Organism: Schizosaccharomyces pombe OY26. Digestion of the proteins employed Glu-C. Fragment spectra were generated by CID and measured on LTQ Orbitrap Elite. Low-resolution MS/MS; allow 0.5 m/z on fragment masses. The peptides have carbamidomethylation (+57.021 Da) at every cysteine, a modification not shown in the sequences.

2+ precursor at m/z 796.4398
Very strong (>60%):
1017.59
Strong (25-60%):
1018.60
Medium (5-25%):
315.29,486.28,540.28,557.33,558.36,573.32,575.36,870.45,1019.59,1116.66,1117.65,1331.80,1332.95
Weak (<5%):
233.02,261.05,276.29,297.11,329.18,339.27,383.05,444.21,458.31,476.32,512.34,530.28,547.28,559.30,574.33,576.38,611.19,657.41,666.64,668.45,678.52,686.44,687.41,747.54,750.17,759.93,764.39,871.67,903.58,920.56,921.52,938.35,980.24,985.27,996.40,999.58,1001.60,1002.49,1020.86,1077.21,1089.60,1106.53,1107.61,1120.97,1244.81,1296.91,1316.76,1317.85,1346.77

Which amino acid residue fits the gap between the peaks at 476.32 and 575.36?
Taking the difference yields 99.04, in agreement with valine (V), residue mass 99.07.

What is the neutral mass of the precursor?
Using (m/z − 1.00728) × 2, the mass is 1590.865 Da.

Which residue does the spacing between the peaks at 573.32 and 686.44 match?
Gap: 113.12 | Match: leucine or isoleucine (L/I) | Residue mass: 113.08

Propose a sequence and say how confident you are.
{"FLSQVPSFISPLKE": 0.99}

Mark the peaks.
1017.59 -> y9 | 1018.60 -> y9 iso1 | 573.32 -> y5 | 1116.66 -> y10 | 575.36 -> b5 | 1331.80 -> y12 | 486.28 -> y4 | 1117.65 -> y10 iso1 | 558.36 -> b5-NH3 | 1019.59 -> b9 | 557.33 -> b5-H2O | 1332.95 -> y12 iso1 | 547.28 -> a5 | 686.44 -> y6 | 666.64 -> y12^2 | 920.56 -> y8 | 1106.53 -> b10 | 576.38 -> b5 iso1 | 1316.76 -> b12 | 574.33 -> y5 iso1 | 476.32 -> b4 | 1107.61 -> b10 iso1 | 1002.49 -> b9-NH3 | 1244.81 -> y11 | 1001.60 -> b9-H2O | 903.58 -> y8-NH3 | 1317.85 -> b12 iso1 | 559.30 -> b5-NH3 iso1 | 687.41 -> y6 iso1 | 921.52 -> y8 iso1

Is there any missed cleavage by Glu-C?
None.

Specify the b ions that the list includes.
b4, b5, b9, b10 and b12.